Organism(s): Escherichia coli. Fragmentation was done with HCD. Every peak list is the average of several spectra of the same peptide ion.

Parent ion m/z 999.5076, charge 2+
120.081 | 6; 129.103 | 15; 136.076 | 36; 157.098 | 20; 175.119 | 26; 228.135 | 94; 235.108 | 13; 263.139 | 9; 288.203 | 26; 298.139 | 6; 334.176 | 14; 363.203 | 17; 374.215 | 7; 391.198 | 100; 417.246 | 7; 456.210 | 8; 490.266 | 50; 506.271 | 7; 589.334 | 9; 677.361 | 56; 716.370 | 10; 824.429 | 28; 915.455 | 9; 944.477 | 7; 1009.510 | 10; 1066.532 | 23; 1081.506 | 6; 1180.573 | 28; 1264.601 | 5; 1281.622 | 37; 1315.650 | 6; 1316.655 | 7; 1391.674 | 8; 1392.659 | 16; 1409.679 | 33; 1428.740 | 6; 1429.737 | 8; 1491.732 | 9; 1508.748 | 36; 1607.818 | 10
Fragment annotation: 175.119 y1+; 288.203 y2+; 417.246 y3+; 677.361 y5+; 824.429 y6+; 1009.510 y8+; 1066.532 y9+; 1180.573 y10+; 1281.622 y11+; 1409.679 y12+; 1508.748 y13+; 1607.818 y14+; 157.098 b1+; 228.135 b2+; 391.198 b3+; 490.266 b4+; 589.334 b5+; 1264.601 y11-NH3+; 1391.674 y12-H2O+; 1392.659 y12-NH3+; 1491.732 y13-NH3+; 915.455 b8-NH3+; 129.103 a1+; 363.203 a3+; 235.108 AY internal; 263.139 YV internal; 334.176 AYV internal; 120.081 Imm-F; 136.076 Imm-Y
Proposed peptide: [Carbamyl]-IAYVVQTNGGQFPYELR 99%
Modifications: carbamylation on the N-terminus
Formula: C91H136N24O27
Calculated mass: 1997.0007 Da
Cleavages seen: 14 of 16
Species: Escherichia coli